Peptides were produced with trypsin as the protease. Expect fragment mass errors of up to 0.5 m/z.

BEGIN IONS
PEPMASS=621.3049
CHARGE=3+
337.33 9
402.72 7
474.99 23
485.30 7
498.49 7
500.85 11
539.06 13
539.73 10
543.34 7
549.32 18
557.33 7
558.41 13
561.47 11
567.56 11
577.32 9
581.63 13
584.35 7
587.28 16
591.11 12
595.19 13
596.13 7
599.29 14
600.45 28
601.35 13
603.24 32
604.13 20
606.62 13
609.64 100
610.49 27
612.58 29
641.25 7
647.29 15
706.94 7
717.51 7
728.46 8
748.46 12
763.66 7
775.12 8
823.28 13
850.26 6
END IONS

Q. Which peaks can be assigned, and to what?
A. 485.30 b4 | 500.85 b10^2 | 539.73 y10^2 | 543.34 y5-17 | 600.45 b5 | 601.35 b5 isotope | 603.24 y12^2 | 647.29 y6 | 728.46 b7 | 748.46 y7 | 823.28 b16^2

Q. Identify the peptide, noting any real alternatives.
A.
- VRQTDGAGNTNTSNDIAK (almost certain)